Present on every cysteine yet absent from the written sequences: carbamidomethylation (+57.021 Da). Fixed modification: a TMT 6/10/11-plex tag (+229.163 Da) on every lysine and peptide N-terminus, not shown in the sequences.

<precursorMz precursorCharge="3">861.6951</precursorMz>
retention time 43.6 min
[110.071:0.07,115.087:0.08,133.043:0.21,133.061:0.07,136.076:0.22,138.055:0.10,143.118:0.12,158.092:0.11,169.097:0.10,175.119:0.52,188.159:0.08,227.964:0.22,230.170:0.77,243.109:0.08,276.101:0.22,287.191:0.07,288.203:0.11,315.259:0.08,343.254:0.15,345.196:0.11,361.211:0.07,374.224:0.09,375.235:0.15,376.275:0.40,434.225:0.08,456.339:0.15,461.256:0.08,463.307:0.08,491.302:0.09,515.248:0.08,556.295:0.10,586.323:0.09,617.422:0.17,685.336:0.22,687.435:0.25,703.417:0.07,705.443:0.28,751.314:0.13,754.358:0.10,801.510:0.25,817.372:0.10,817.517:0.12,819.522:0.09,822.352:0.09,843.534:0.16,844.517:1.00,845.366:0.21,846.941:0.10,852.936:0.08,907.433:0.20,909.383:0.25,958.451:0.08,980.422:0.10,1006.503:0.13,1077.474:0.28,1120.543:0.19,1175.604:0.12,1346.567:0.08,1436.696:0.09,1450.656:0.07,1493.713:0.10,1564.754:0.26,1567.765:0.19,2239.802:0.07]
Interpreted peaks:
- y1, 175.12
- y6, 751.31
- y7, 822.35
- y8, 909.38
- y9, 980.42
- y10, 1077.47
- b1, 345.20
- b3, 556.30
- b4, 685.34
- b5, 845.37
- b6, 958.45
- b10, 1346.57
- y1-NH3, 158.09
- a5, 817.37
- imm(C(cam)), 133.04
- cleaved tag, 230.17
Candidate sequences:
  DPNECLSDADCPASASCQNSR: near certain
Mods: only the fixed ones; Molecular formula: C96[13C]4H160N31[15N]O42S3; Calculated monoisotopic mass: 2582.0635 Da; Precursor error: +0.0 ppm; Backbone bonds with an ion: 12 of 20; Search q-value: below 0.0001

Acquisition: The sample was sourced from Drosophila melanogaster. Digested with trypsin. MS/MS on Orbitrap Fusion, fragmentation by HCD.